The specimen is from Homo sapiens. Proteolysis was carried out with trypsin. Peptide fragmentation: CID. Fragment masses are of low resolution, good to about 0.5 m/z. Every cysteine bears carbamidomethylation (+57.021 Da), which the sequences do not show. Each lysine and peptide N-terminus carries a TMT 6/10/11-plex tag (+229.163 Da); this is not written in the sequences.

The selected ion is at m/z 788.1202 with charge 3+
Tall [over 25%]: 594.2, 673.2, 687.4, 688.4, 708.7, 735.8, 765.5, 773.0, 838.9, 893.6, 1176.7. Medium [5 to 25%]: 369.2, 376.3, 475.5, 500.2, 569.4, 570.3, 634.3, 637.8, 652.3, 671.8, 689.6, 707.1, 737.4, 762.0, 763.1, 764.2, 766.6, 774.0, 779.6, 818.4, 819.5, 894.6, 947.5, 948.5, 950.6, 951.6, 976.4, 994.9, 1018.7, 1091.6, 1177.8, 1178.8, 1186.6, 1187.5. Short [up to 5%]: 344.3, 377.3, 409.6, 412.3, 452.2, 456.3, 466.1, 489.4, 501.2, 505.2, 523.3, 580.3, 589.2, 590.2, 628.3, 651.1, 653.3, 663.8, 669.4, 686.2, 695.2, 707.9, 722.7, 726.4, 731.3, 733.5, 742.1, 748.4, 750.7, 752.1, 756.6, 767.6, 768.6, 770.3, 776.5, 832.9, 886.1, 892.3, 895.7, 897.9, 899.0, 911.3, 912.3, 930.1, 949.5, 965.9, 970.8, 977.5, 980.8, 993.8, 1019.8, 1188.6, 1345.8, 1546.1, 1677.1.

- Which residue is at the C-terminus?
  K, lysine.

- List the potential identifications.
  IILPVQGPEPAAEMPDVK (0.99)

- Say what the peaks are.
  687.4: y4, 594.2: y9++, 688.4: y4 13C, 773.0: b13++, 735.8: y12++, 765.5: b5, 893.6: b6, 838.9: b14++, 1176.7: b9, 673.2: b11++, 708.7: b12++, 1177.8: b9 13C, 569.4: b3, 818.4: y5, 894.6: b6 13C, 947.5: y6, 376.3: y1, 766.6: b5 13C, 707.1: y11++, 950.6: b7, 948.5: y6 13C, 819.5: y5 13C, 570.3: b3 13C, 764.2: b13-H2O++, 951.6: b7 13C, 1186.6: y9, 1187.5: y9 13C, 456.3: b2, 669.4: y4-H2O, 377.3: y1 13C

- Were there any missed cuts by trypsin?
  Missed cleavages: none.